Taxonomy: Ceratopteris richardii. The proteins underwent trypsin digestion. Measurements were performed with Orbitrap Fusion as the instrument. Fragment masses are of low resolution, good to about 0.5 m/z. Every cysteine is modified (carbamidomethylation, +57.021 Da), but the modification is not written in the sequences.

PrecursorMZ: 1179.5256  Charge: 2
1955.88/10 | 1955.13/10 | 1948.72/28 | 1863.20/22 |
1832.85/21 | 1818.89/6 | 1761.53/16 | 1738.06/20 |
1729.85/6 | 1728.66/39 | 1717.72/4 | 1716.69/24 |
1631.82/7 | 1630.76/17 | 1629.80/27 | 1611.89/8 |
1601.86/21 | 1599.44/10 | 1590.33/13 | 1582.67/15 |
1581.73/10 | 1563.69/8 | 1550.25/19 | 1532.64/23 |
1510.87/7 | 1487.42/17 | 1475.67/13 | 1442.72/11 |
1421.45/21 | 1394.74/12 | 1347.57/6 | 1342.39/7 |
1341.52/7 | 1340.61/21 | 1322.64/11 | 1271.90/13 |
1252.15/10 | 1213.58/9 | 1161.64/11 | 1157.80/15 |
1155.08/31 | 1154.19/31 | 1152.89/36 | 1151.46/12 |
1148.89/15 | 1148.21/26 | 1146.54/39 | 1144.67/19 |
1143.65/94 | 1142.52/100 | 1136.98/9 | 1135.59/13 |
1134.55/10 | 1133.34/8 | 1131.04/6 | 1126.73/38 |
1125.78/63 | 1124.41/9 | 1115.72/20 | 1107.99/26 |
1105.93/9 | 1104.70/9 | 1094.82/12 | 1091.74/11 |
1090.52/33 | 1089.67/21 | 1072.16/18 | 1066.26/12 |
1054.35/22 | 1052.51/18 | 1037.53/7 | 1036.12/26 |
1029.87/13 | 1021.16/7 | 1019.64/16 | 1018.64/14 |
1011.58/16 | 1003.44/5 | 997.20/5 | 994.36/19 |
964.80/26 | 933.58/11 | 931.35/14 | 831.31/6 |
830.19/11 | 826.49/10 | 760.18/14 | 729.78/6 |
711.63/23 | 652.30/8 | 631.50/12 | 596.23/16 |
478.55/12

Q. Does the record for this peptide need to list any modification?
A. No, there is none to report.

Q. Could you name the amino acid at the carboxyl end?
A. R = arginine.

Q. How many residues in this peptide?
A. It contains 23 residues.

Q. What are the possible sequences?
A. VANELDSPGQEEASTAEPEGDGR - 99%

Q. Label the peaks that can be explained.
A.
- 1728.66: b(17)
- 1629.80: y(16)
- 1716.69: y(17)
- 1532.64: y(15)
- 1340.61: b(13)
- 994.36: b(10)-NH3
- 1630.76: y(16) isotope
- 1011.58: b(10)
- 1582.67: b(16)-NH3
- 931.35: y(9)
- 1475.67: y(14)
- 1322.64: b(13)-H2O
- 1581.73: b(16)-H2O
- 826.49: b(8)
- 1037.53: y(20)++
- 1341.52: b(13) isotope
- 1729.85: b(17) isotope
- 1347.57: y(13)
- 1717.72: y(17) isotope

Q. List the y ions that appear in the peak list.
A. y9, y13, y14, y15, y16, y17 and y20.

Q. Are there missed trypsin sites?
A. None.